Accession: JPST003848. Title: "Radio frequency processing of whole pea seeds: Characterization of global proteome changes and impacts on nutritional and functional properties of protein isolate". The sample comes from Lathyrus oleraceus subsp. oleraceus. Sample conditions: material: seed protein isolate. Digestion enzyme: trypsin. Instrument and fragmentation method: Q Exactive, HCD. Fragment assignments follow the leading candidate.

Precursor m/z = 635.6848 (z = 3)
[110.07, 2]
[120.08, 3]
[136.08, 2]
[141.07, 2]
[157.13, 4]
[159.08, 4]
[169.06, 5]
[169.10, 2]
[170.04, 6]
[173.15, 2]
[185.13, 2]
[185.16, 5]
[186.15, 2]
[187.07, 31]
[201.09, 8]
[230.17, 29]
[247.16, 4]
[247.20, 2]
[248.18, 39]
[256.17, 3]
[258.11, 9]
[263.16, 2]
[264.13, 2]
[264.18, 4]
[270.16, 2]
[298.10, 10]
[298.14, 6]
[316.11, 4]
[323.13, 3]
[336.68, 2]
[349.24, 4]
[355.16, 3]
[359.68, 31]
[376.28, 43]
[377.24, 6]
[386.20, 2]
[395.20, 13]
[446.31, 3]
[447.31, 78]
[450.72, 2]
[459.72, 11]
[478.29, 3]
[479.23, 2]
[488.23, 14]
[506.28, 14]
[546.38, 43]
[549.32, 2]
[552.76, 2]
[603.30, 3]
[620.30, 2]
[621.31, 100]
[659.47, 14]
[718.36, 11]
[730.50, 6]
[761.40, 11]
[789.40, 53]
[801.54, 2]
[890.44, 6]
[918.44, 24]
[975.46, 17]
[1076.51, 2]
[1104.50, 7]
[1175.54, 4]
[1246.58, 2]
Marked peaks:
376.28: y1 +K[TMT6plex]
447.31: y2 +A
546.38: y3 +V
659.47: y4 +L
730.50: y5 +A
801.54: y6 +A
377.24: b1 +[TMT6plex]-F
506.28: b2 +E
621.31: b3 +D
718.36: b4 +P
789.40: b5 +A
918.44: b6 +E
975.46: b7 +G
1104.50: b8 +E
1175.54: b9 +A
1246.58: b10 +A
603.30: b3-H2O
349.24: a1
478.29: a2
761.40: a5
890.44: a6
1076.51: a8
157.13: internal AL-CO
159.08: internal EG-CO
169.06: internal EG-H2O
169.10: internal PA
185.13: internal AL
187.07: internal EG
201.09: internal AE
256.17: internal AAL
258.11: internal AEG
298.10: internal EGE-H2O
298.14: internal PAE
316.11: internal EGE
355.16: internal PAEG
120.08: imm F
230.17: cleaved tag
Interpretation: [TMT6plex]-FEDPAEGEAALVAK[TMT6plex]
Reliability: 99%
Next best: -
Mods: a TMT 6/10/11-plex tag on the N-terminus and a TMT 6/10/11-plex tag on K14
Molecular formula: C80[13C]8H139N17[15N]2O27
Error: +1.5 ppm
Share of listed intensity explained: 78%
Protein: V-type proton ATPase catalytic subunit A (KIW84_076861, A0A9D4VYX9)
Residues: 590-603